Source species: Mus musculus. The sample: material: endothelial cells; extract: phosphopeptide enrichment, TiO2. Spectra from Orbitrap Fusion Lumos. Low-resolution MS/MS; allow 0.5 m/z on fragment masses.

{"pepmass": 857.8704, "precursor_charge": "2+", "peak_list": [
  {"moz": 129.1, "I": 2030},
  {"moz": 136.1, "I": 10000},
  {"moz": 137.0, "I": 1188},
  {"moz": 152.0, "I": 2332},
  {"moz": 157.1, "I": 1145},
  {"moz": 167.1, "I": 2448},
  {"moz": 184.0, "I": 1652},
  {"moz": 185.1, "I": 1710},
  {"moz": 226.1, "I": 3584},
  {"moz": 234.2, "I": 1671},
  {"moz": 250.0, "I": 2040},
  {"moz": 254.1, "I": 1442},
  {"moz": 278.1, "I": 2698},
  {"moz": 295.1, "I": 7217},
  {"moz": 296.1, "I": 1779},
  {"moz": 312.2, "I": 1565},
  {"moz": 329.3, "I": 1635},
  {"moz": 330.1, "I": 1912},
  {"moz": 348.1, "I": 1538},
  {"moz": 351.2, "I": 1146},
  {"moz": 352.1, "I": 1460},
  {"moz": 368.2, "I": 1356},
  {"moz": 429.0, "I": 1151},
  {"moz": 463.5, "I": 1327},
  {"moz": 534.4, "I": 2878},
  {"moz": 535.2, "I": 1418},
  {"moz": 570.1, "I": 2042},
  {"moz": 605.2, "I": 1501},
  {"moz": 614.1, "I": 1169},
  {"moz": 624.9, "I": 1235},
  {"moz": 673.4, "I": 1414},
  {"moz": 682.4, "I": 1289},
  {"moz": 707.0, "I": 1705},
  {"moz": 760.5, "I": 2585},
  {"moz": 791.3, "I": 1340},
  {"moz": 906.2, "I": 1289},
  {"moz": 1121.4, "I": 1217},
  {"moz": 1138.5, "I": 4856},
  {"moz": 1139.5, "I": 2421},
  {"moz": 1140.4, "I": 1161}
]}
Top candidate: LAS[Phospho]PQPSYAADANDSK
Probability correct: 98%
Elemental formula: C69H108N19O30P; Monoisotopic mass: 1713.7247 Da; Intensity explained: 45%; Protein: Transcription factor Gibbin (Ahdc1, Q6PAL7); Protein's organism: Mus musculus; Observed mass: 1713.726 Da
Marked peaks: {"234.2": "y2+", "534.4": "y5+", "791.3": "y8+", "1138.5": "y11+", "682.4": "y13++", "185.1": "b2+", "352.1": "b3+", "129.1": "y1-H2O+", "624.9": "y12-H2O++", "673.4": "y13-H2O++", "167.1": "b2-H2O+", "254.1": "b3-H3PO4+", "351.2": "b4-H3PO4+", "157.1": "a2+", "136.1": "imm(Y)", "1139.5": "y11+ iso1"}